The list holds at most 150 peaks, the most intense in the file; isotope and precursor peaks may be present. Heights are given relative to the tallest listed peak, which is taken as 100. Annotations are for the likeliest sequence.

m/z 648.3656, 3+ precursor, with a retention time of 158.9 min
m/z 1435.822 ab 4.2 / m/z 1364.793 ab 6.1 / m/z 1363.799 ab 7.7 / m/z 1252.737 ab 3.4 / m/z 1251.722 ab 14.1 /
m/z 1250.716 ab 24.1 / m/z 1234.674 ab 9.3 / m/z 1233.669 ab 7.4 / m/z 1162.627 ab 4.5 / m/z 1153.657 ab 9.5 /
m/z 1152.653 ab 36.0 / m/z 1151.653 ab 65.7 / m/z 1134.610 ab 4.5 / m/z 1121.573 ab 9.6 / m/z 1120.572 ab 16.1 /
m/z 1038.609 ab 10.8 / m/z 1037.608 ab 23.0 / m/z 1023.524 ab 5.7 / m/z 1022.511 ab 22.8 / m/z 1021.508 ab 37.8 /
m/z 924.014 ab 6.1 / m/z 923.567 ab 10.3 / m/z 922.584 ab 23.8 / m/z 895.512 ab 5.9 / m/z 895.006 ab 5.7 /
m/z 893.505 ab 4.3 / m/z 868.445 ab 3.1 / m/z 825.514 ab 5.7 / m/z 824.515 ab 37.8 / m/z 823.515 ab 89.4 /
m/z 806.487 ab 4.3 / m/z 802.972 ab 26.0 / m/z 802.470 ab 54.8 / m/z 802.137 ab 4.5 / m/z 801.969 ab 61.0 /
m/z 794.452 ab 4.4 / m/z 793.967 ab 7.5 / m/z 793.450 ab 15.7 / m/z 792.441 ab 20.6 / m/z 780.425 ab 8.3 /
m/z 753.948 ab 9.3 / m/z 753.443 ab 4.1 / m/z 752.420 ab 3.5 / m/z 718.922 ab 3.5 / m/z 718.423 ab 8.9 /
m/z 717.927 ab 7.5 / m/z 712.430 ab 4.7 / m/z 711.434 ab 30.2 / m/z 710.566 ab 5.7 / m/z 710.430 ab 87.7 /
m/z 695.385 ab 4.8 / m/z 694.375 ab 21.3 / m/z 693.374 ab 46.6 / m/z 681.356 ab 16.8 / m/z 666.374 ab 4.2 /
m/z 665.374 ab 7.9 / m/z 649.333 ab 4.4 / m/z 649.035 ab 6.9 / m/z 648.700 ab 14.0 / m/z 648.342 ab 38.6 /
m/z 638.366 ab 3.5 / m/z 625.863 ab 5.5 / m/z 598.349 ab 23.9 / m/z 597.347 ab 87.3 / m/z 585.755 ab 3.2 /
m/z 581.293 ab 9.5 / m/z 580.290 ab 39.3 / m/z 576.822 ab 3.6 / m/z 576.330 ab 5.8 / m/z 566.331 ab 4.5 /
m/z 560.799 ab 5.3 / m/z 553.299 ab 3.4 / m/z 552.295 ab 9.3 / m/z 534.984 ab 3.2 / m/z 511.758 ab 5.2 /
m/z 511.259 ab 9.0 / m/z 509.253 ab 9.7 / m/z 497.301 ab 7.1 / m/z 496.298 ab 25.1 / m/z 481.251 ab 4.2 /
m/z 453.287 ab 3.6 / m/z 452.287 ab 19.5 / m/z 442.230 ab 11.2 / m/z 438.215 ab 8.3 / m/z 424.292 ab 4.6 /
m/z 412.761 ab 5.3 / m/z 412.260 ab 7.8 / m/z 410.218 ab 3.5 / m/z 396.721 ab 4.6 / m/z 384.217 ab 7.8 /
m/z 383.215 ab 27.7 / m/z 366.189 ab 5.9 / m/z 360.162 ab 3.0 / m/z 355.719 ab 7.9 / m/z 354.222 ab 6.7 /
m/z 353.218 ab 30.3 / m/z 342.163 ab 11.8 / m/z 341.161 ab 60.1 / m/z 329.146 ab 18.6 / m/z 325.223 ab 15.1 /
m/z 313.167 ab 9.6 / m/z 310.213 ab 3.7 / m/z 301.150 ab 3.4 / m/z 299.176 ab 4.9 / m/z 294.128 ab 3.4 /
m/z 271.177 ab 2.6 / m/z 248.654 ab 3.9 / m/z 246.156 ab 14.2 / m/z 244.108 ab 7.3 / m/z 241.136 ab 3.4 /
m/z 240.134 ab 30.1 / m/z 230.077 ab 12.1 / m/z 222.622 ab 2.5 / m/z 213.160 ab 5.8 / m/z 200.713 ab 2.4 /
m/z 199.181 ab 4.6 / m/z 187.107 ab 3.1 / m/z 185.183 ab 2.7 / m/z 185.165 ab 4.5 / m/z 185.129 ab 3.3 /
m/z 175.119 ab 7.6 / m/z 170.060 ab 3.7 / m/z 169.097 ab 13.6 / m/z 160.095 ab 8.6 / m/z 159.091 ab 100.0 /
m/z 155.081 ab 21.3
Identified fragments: y1 at 175.119, y2 at 246.156, y3 at 383.215, y4 at 496.298, y4²⁺ at 248.654, y5 at 597.347, y5²⁺ at 299.176, y6 at 710.430, y6²⁺ at 355.719, y7 at 823.515, y7²⁺ at 412.260, y8 at 922.584, y9 at 1037.608, y10 at 1151.653, y10²⁺ at 576.330, y11 at 1250.716, y11²⁺ at 625.863, y12 at 1363.799, y13²⁺ at 717.927, y14²⁺ at 753.443, y15²⁺ at 801.969, y15³⁺ at 534.984, y16²⁺ at 895.006, b2 at 155.081, b3 at 341.161, b4 at 438.215, b5 at 509.253, b6 at 580.290, b7 at 693.374, b8 at 792.441, b10 at 1021.508, b11 at 1120.572, b12 at 1233.669, y3-NH3 at 366.189, y7-NH3 at 806.487, a3 at 313.167, a4 at 410.218, a6 at 552.295, a7 at 665.374, internal PA at 169.097, internal AL at 185.129, internal LV-CO at 185.165, internal LV at 213.160, internal ND at 230.077, internal PAA at 240.134, internal GW at 244.108, internal VND at 329.146, internal PAAL at 353.218, internal LVND at 442.230, internal PAALV at 452.287, internal PAALVN at 566.331, Imm-W at 159.091, Imm-W 13C at 160.095, internal PAA 13C at 241.136, b3 13C at 342.163, internal PAAL 13C at 354.222, y3 13C at 384.217, y7²⁺ 13C at 412.761, internal PAALV 13C at 453.287, y4 13C at 497.301, a6 13C at 553.299, b6 13C at 581.293, y5 13C at 598.349, a7 13C at 666.374, b7 13C at 694.375, y6 13C at 711.434, y13²⁺ 13C at 718.423, y13²⁺ 13C2 at 718.922, b8 13C at 793.450, b8 13C2 at 794.452, y15²⁺ 13C at 802.470, y15²⁺ 13C2 at 802.972, y7 13C at 824.515, y7 13C2 at 825.514, y16²⁺ 13C at 895.512, b10 13C at 1022.511, y9 13C at 1038.609, b11 13C at 1121.573, y10 13C at 1152.653, y10 13C2 at 1153.657, b12 13C at 1234.674, y11 13C at 1251.722, y12 13C at 1364.793
Peptide matches: {"PGWPAALVNDVLLTLHAR": 0.99}
PTMs: none | Elemental formula: C90H143N25O23 | Cleavages seen: 16 of 17 | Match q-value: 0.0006 | Observed mass: 1942.075 Da | Specificity: one end was not made by the enzyme | Stretches of unproven order: P1-G2

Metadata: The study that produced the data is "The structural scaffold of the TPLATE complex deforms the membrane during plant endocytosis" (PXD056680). Sample origin: Arabidopsis thaliana. Protease: trypsin.